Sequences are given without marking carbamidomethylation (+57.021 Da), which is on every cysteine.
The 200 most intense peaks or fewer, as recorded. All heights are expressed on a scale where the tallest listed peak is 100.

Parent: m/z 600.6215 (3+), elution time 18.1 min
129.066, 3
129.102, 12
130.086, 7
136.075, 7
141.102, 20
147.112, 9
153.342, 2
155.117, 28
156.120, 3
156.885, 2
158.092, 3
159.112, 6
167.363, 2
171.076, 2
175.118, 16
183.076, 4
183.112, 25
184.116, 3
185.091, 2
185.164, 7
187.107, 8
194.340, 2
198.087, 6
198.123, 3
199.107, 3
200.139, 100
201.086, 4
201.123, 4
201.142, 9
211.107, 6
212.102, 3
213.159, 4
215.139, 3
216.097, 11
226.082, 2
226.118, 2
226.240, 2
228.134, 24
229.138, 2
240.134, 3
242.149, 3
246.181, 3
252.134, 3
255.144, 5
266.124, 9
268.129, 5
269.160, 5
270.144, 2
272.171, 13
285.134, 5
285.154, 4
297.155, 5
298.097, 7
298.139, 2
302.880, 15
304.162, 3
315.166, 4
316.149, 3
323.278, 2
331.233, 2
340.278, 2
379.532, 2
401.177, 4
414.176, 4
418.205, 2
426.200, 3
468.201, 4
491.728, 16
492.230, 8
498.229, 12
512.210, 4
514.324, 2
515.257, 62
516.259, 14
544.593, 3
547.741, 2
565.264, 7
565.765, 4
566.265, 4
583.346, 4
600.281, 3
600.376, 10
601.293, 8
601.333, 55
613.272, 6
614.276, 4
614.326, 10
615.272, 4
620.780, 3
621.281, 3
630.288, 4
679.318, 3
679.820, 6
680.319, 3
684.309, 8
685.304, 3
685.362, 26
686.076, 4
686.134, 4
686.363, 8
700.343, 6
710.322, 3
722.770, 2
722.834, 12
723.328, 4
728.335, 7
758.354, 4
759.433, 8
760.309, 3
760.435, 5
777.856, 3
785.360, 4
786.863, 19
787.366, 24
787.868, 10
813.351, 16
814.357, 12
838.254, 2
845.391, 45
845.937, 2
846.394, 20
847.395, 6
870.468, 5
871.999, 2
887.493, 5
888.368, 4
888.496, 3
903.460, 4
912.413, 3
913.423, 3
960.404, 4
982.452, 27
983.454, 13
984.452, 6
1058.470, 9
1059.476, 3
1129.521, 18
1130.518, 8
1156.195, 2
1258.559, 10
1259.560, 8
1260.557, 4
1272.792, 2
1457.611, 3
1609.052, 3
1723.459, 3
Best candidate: NIGASVEFHCAVPNER
Match confidence: almost certain, 99%
Runners-up: n/a
Formula: C76H118N24O25S | Calculated mass: 1798.8421 Da | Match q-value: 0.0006 | From protein: Basement membrane-specific heparan sulfate proteoglycan core protein (Hspg2, Q05793) | Protein positions: 2733-2748 | Species: Mus musculus | Neutral mass: 1798.843 Da | Order not fixed by the main ion series: N1-I2
Peak identities:
  200.139 a2+
  515.257 y4+
  845.391 y7+
  982.452 y8+
  685.362 y6+
  228.134 b2+
  787.366 y14++ isotope
  846.394 y7+ isotope
  786.863 y14++
  1129.521 y9+
  175.118 y1+
  491.728 y8++
  516.259 y4+ isotope
  983.454 y8+ isotope
  722.834 y12++
  498.229 y4-NH3+
  216.097 internal GAS
  787.868 y14++ 2nd isotope
  1258.559 y10+
  614.326 y5+
  201.142 a2+ isotope
  686.363 y6+ isotope
  492.230 y8++ isotope
  1130.518 y9+ isotope
  187.107 internal SV
  1259.560 y10+ isotope
  565.264 y9++
  298.097 internal HC
  159.112 internal SV-CO
  198.087 internal GAS-H2O
  984.452 y8+ 2nd isotope
  211.107 b2-NH3+
  847.395 y7+ 2nd isotope
  285.134 internal FH
  268.129 b3-NH3+
  758.354 y13++
  468.201 internal HCAV
  401.177 y3-NH3+
  285.154 b3+
  1260.557 y10+ 2nd isotope
  315.166 internal GASV
  566.265 y9++ 2nd isotope
  414.176 internal EFH
  565.765 y9++ isotope
  426.200 b5-NH3+
  777.856 y14-H2O++
  679.318 y11++
  242.149 internal IGA
  620.780 y10-H2O++
  212.102 internal PN
  158.092 y1-NH3+
  621.281 y10-H2O++ isotope
  316.149 internal SVE
  129.066 internal GA
  304.162 y2+
  298.139 internal SVE-H2O
  418.205 y3+
  229.138 b2+ isotope

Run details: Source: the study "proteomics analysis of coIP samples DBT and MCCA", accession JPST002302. Source organism: Mus musculus. Recorded for this sample: genotype: wild type; treatment: IgG control pull-down. Proteins were subjected to digestion with trypsin. How were the spectra acquired? On Q Exactive, using HCD.